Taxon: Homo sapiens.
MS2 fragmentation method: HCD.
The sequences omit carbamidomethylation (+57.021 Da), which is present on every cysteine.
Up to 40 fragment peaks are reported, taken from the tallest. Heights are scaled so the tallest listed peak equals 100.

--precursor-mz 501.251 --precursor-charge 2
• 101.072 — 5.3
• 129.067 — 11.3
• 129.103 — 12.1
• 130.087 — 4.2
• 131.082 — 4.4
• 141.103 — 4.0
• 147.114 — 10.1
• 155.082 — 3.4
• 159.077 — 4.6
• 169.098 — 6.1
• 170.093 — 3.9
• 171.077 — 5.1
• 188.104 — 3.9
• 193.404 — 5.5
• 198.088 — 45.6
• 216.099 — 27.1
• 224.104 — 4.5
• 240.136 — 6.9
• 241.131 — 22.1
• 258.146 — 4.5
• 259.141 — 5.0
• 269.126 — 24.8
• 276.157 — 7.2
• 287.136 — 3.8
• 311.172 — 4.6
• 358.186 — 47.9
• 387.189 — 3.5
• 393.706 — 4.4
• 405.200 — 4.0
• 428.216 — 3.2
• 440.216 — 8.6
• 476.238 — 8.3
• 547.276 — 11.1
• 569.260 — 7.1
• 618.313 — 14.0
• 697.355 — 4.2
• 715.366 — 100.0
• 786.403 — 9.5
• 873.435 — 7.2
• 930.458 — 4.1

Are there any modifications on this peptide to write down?
The answer is no.

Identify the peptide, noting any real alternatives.
AGSAPAAAEEK - high

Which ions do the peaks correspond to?
y1 at 147.114, y2 at 276.157, y3 at 405.200, y4 at 476.238, y5 at 547.276, y6 at 618.313, y7 at 715.366, y7^2+ at 358.186, y8 at 786.403, y8^2+ at 393.706, y9 at 873.435, y10 at 930.458, b2 at 129.067, b3 at 216.099, b4 at 287.136, y1-H2O at 129.103, y1-NH3 at 130.087, y2-H2O at 258.146, y3-H2O at 387.189, y7-H2O at 697.355, y9-H2O^2+ at 428.216, b3-H2O at 198.088, b4-H2O at 269.126, a2 at 101.072, a3 at 188.104, a4 at 259.141, int SA-CO at 131.082, int AP-CO at 141.103, int SA at 159.077, int AP at 169.098, int APA at 240.136, int APAA at 311.172, int PAAAE at 440.216, int PAAAEE at 569.260

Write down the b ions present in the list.
b2, b3 and b4.

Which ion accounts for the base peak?
Ion: y7. m/z: 715.366. Corresponds to the last 7 residues (PAAAEEK), charge 1+.

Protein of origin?
Large ribosomal subunit protein P2 (RPLP2, P05387), residues 84 to 94.